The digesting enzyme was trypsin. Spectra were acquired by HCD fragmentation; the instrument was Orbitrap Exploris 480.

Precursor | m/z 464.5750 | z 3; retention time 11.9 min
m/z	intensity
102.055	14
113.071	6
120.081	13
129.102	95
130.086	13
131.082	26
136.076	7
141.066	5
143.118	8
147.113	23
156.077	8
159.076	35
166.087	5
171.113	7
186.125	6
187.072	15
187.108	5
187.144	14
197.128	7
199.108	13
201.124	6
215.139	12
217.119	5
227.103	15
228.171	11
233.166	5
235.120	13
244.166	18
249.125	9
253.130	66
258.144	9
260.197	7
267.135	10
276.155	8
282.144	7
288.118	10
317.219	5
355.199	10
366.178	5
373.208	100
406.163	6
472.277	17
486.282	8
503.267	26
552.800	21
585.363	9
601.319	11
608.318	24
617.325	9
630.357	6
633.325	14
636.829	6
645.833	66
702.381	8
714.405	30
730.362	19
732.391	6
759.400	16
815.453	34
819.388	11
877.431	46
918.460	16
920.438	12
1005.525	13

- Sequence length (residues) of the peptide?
  It has 12 residues.

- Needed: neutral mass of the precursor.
  1390.703 Da, obtained as 3 × (m/z − 1.00728).

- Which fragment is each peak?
  102.055 E immonium; 120.081 F immonium; 129.102 y1-H2O; 130.086 y1-NH3; 131.082 a2; 141.066 b2-H2O; 147.113 y1; 159.076 b2; 187.072 internal GE; 187.108 y3 2+; 197.128 internal VP; 199.108 internal PE-CO; 227.103 internal PE; 228.171 internal VK; 258.144 b5 2+; 276.155 y2; 288.118 b3; 355.199 y3-H2O; 373.208 y3; 406.163 internal FEE; 472.277 y4; 503.267 y8 2+; 552.800 y9 2+; 601.319 y5; 608.318 y10-H2O 2+; 617.325 y10 2+; 636.829 y11-H2O 2+; 645.833 y11 2+; 730.362 y6; 877.431 y7; 920.438 b8; 1005.525 y8

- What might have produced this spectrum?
  1. TGEVKFEEVPEK (confidence 99%)

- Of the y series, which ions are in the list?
  y1, y2, y3, y4, y5, y6, y7, y8, y9, y10 and y11.

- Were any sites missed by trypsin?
  1, located after K5.

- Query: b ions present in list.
  b2, b3, b5 and b8.

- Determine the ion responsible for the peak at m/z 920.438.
  You are looking at b8 at m/z 920.438, which corresponds to the first 8 residues (TGEVKFEE), charge 1+.